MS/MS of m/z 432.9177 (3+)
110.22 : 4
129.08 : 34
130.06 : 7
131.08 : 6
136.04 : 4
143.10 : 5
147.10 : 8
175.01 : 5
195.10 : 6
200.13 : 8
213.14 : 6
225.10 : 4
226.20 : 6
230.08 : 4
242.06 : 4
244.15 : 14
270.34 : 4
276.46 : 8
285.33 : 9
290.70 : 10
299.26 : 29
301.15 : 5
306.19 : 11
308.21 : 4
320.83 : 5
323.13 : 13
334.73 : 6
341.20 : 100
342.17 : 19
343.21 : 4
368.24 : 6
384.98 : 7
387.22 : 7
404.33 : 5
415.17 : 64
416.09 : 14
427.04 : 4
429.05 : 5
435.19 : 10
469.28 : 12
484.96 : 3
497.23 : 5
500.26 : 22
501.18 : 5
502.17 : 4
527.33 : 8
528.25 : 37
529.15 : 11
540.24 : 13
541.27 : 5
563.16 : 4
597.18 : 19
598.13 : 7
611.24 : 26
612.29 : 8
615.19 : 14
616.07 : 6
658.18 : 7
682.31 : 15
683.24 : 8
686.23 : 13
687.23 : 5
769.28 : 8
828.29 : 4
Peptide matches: {"RSGNLSAAAKPPK": "99%"}
Elemental formula: C55H97N19O17
Error: +0.2 ppm
Intensity explained: 72%
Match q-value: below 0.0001
Organism: Drosophila melanogaster
Measured neutral mass: 1295.731 Da
Marked peaks: y3+ 341.20; b4+ 415.17; b5+ 528.25; a1+ or y1-H2O+ 129.08; b6-H2O++ 299.26; y6+ 611.24; a5+ 500.26; b6-H2O+ 597.18; y7+ 682.31; b4+ M+1 416.09; b6+ 615.19; y2+ or b2+ 244.15; y5+ 540.24; b7+ 686.23; y3-H2O+ 323.13; y4+ 469.28; b5+ M+1 529.15; y6++ 306.19; y8+ 769.28; y6+ M+1 612.29; y7+ M+1 683.24; y1+ 147.10; b6-H2O+ M+1 598.13; b6+ M+1 616.07; b7+ M+1 687.23; y5+ M+1 541.27; b3+ 301.15; b9+ 828.29; b6++ 308.21

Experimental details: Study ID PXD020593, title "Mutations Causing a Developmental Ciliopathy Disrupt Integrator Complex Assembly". Species listed for the study: Drosophila melanogaster and Homo sapiens. Digestion enzyme: trypsin. Acquired on Orbitrap Fusion. Fragment tolerance: 0.5 m/z.